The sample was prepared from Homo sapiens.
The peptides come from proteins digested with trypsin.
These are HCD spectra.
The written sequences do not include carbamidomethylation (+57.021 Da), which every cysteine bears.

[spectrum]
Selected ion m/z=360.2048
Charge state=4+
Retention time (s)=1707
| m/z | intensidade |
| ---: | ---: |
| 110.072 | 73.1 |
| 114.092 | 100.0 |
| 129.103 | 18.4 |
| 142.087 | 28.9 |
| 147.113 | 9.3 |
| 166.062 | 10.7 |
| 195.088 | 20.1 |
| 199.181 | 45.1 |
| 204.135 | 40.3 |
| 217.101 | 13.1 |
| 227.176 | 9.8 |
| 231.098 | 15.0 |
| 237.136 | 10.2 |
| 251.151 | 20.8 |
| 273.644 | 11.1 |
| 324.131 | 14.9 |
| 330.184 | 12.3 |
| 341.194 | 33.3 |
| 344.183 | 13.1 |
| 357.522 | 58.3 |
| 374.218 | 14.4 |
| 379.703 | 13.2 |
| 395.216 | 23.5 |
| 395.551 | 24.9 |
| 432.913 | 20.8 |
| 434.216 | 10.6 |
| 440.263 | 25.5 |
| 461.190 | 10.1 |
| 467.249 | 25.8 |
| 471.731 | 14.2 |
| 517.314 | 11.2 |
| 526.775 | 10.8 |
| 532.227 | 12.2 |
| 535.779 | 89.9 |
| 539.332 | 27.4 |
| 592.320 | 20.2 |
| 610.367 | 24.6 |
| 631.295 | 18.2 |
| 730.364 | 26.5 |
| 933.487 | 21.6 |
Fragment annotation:
m/z 147.11: y1
m/z 204.14: y2
m/z 341.19: y3
m/z 440.26: y4
m/z 539.33: y5
m/z 610.37: y6
m/z 374.22: y7++
m/z 933.49: y9
m/z 467.25: y9++
m/z 535.78: y10++
m/z 357.52: y10+++
m/z 592.32: y11++
m/z 395.22: y11+++
m/z 432.91: y12+++
m/z 142.09: b1
m/z 129.10: y1-H2O
m/z 526.78: y10-H2O++
m/z 114.09: a1
m/z 227.18: a2
m/z 195.09: int(HG)
m/z 237.14: int(VH)
m/z 251.15: int(LH)
m/z 324.13: int(HGE)
m/z 461.19: int(HGEH)
m/z 110.07: imm. H
m/z 395.55: y11+++ iso1
Peptide: (ac)-VILHGEHAVVHGK
Posterior probability: 99%
Modified residues: acetylation on the N-terminus
Calculated mass: 1436.7888 Da
Precursor mass error: +0.9 ppm
Bonds covered: 11 of 12
Protein match: Mevalonate kinase (MVK, Q03426)
Order not shown by the fragments: G5-E6